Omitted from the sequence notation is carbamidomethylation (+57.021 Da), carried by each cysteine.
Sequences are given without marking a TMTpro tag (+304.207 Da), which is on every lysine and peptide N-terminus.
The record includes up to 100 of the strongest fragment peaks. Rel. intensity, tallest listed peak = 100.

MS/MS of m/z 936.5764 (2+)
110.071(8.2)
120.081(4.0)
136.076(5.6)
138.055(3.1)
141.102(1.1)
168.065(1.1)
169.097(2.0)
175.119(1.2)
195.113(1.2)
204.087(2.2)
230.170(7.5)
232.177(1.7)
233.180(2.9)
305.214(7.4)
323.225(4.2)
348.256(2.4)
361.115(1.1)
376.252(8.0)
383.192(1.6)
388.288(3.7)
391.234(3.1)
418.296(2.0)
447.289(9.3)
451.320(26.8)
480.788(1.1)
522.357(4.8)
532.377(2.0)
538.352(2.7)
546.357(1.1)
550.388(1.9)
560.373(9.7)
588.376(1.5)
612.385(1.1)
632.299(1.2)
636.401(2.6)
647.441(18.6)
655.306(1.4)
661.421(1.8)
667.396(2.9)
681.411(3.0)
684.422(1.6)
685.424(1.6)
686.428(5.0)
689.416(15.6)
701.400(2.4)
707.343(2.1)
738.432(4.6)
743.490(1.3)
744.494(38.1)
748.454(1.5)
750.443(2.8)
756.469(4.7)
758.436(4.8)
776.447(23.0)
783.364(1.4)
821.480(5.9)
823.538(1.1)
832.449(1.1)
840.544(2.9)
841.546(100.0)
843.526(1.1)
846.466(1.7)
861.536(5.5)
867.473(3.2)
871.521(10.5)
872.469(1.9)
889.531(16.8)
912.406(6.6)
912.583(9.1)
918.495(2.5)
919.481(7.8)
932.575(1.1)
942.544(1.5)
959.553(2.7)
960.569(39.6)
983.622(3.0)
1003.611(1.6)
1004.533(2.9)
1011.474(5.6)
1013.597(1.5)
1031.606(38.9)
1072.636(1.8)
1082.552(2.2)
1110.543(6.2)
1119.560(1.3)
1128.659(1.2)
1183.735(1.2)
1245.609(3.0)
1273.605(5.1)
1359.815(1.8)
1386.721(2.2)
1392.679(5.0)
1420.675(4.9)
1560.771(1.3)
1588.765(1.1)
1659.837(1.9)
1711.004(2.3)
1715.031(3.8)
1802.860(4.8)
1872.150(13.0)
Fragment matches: 141.102 internal-AP-CO, 169.097 internal-AP, 195.113 internal-PP, 305.214 cleaved tag, 348.256 a(1), 376.252 b(1), 391.234 internal-PPPV, 447.289 b(2), 451.320 y(1), 532.377 a(3), 550.388 y(2), 560.373 b(3), 647.441 y(3), 661.421 a(4), 689.416 b(4), 744.494 y(4), 748.454 a(5), 758.436 b(5)-H2O, 776.447 b(5), 841.546 y(5), 861.536 a(6), 871.521 b(6)-H2O, 889.531 b(6), 912.583 y(6), 932.575 a(7), 960.569 b(7), 983.622 y(7), 1003.611 a(8), 1013.597 b(8)-H2O, 1031.606 b(8), 1128.659 b(9), 1183.735 y(9), 1872.150 precursor
Best hit: AALESIAAPPPVK
Match confidence: 0.99
Precursor error: +0.3 ppm | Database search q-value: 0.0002 | Source protein: Xaa-Arg dipeptidase (Pm20d2, D4AAB5) | Residues: 138-150 | Taxon: Rattus norvegicus

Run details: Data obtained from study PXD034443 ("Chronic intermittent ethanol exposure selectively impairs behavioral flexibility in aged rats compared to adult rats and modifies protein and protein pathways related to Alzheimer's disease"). Taxon: Rattus norvegicus. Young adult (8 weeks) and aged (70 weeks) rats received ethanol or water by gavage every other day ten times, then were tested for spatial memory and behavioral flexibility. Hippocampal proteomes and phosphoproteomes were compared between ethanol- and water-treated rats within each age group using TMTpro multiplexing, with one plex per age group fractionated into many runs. Sample details: material: hippocampus; time: young adult (8 weeks old at start); tmt mix: ethanol gavage and water gavage rats; fraction: 9. Protease for the digest: trypsin. Instrument: Q Exactive HF.